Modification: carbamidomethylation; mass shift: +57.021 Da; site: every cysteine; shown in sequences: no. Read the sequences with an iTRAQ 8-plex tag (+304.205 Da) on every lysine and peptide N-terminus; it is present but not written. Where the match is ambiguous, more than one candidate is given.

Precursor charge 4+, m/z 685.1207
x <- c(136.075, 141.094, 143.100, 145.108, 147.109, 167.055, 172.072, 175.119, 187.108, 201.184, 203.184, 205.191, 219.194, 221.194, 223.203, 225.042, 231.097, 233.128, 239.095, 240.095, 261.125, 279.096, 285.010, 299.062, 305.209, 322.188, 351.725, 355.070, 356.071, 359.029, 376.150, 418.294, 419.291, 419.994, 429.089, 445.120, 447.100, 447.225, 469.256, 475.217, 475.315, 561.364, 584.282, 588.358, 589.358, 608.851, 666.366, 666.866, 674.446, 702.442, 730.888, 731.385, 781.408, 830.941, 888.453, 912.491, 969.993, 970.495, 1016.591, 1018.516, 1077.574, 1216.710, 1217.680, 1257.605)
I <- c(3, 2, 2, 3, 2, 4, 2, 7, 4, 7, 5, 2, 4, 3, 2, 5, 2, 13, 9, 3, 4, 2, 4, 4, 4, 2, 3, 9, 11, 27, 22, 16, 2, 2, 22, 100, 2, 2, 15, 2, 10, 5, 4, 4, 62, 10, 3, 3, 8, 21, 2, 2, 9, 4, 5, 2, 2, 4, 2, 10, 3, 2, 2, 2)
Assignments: 136.075 = immonium Y, 175.119 = y1, 305.209 = intact tag, 322.188 = y2, 376.150 = internal PYD, 418.294 = b1, 419.291 = b1 13C, 469.256 = y3, 475.217 = internal PYDV, 475.315 = b2, 561.364 = a3, 584.282 = y4, 589.358 = b3, 608.851 = y7^2, 666.366 = y8^2, 666.866 = y8^2 13C, 674.446 = a4, 702.442 = b4, 730.888 = y9^2, 731.385 = y9^2 13C, 781.408 = y10^2, 830.941 = y11^2, 888.453 = y12^2, 969.993 = y13^2, 970.495 = y13^2 13C, 1016.591 = y5, 1018.516 = y14^2, 1077.574 = b7, 1216.710 = y7
Sequence: LGNLPYDVTEDSIKDFFR, 0.99
PTMs: only the fixed ones
Precursor error: -1.7 ppm
Specificity: one end was not made by the enzyme

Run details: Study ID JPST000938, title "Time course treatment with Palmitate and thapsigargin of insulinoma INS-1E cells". Sample species: Rattus rattus. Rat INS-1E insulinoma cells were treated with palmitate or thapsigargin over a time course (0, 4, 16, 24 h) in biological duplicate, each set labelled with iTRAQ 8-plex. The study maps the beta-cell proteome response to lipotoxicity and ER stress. Sample details: material: INS-1E insulinoma cells; strain: INS-1E. Proteins were cut into peptides with trypsin. Which instrument and fragmentation? LTQ Orbitrap Velos and HCD.